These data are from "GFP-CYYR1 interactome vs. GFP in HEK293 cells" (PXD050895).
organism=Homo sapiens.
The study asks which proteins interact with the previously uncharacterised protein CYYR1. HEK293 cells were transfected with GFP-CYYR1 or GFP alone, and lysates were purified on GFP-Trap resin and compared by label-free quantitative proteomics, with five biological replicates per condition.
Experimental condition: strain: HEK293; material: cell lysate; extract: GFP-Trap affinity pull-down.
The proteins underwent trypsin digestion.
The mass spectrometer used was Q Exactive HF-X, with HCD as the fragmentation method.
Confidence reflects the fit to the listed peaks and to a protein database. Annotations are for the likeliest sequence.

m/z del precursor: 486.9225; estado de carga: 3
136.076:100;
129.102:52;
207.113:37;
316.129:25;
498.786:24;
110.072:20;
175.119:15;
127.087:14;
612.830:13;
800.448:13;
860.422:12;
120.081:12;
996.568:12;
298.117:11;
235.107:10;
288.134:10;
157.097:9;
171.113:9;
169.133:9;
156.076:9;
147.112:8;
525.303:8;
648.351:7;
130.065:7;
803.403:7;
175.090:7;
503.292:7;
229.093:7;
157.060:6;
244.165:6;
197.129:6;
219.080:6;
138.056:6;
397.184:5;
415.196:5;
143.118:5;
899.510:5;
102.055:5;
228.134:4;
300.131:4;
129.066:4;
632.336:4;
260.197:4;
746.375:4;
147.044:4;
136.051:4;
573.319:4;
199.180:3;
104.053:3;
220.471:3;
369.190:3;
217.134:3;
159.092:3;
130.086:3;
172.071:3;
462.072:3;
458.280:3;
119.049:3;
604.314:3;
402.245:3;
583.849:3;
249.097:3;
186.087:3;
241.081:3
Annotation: 129.102 -> y1-H2O | 130.086 -> y1-NH3 | 136.076 -> Imm-Y | 147.112 -> y1 | 186.087 -> internal AGG | 207.113 -> a2 | 229.093 -> internal GGN | 235.107 -> b2 | 244.165 -> y2 | 300.131 -> internal AGGN | 498.786 -> y9(2+) | 604.314 -> y12-NH3(2+) | 612.830 -> y12(2+) | 648.351 -> y13(2+) | 800.448 -> y7 | 899.510 -> y8 | 996.568 -> y9
Best candidate: YAGGNPVCVRPTPK (prob. 99%)
Modified residues: none; Formula: C64H103N19O18S; Precursor error: +0.5 ppm; Backbone bonds with an ion: 7 of 13; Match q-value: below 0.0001; Protein: PCNA-associated factor (PCLAF, Q15004); Species: Homo sapiens; Precursor neutral mass: 1457.746 Da